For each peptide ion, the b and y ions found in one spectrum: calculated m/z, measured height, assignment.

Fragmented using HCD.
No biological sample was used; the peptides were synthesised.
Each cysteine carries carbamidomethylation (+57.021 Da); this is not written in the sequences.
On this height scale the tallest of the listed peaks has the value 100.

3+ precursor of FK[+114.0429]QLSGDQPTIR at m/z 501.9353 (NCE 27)
```
175.119 / 7 [y1]
243.655 / 19 [y4^2]
288.203 / 4 [y2]
359.698 / 6 [b5^2]
389.251 / 10 [y3]
390.214 / 6 [b2]
393.709 / 2 [y7^2]
445.722 / 9 [b7^2]
486.303 / 100 [y4]
509.751 / 2 [b8^2]
518.272 / 9 [b3]
614.362 / 13 [y5]
631.356 / 35 [b4]
665.344 / 1 [b11^2]
678.865 / 2 [y11^2]
718.388 / 8 [b5]
729.389 / 4 [y6]
775.410 / 7 [b6]
786.410 / 10 [y7]
873.442 / 6 [y8]
890.437 / 13 [b7]
1018.495 / 4 [b8]
```

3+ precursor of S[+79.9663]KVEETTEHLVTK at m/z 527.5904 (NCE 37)
```
147.113 / 81 [y1]
248.160 / 100 [y2]
299.190 / 32 [y5^2]
347.229 / 51 [y3]
363.711 / 2 [y6^2]
414.235 / 11 [y7^2]
460.313 / 50 [y4]
464.759 / 20 [y8^2]
529.280 / 9 [y9^2]
593.801 / 21 [y10^2]
597.372 / 60 [y5]
643.335 / 20 [y11^2]
726.414 / 32 [y6]
827.462 / 33 [y7]
928.510 / 37 [y8]
1057.552 / 25 [y9]
1186.595 / 11 [y10]
```

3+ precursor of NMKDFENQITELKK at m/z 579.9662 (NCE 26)
```
147.113 / 10 [y1]
275.208 / 7 [y2]
309.695 / 3 [y5^2]
366.237 / 7 [y6^2]
374.186 / 9 [b3]
383.165 / 4 [b6^2]
388.292 / 8 [y3]
430.266 / 3 [y7^2]
440.187 / 17 [b7^2]
487.287 / 11 [y8^2]
489.213 / 6 [b4]
504.216 / 23 [b8^2]
517.334 / 11 [y4]
560.758 / 4 [b9^2]
611.282 / 4 [b10^2]
618.382 / 100 [y5]
625.343 / 6 [y10^2]
636.281 / 9 [b5]
675.803 / 2 [b11^2]
682.856 / 24 [y11^2]
731.466 / 47 [y6]
765.324 / 26 [b6]
796.393 / 3 [b13^2]
812.424 / 9 [y13^2]
859.525 / 10 [y7]
879.367 / 14 [b7]
973.568 / 6 [y8]
1007.425 / 29 [b8]
```

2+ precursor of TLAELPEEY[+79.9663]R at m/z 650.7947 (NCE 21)
```
175.119 / 2 [y1]
215.139 / 23 [b2]
286.176 / 14 [b3]
387.147 / 2 [y5^2]
415.219 / 23 [b4]
418.149 / 1 [y2]
443.689 / 5 [y6^2]
508.210 / 1 [y7^2]
528.303 / 33 [b5]
543.729 / 24 [y8^2]
600.271 / 2 [y9^2]
676.234 / 1 [y4]
773.287 / 100 [y5]
886.371 / 26 [y6]
1015.413 / 14 [y7]
1086.450 / 33 [y8]
```

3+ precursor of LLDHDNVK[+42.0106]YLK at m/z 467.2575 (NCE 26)
```
147.113 / 11 [y1]
227.175 / 5 [b2]
260.197 / 9 [y2]
297.186 / 3 [y4^2]
297.648 / 1 [b5^2]
346.721 / 3 [y5^2]
354.669 / 3 [b6^2]
423.260 / 17 [y3]
489.256 / 2 [b8^2]
529.785 / 34 [y8^2]
570.788 / 1 [b9^2]
587.299 / 78 [y9^2]
593.366 / 33 [y4]
594.288 / 2 [b5]
643.841 / 100 [y10^2]
692.434 / 5 [y5]
708.331 / 16 [b6]
806.477 / 6 [y6]
921.504 / 14 [y7]
977.505 / 3 [b8]
1058.563 / 1 [y8]
1140.568 / 3 [b9]
```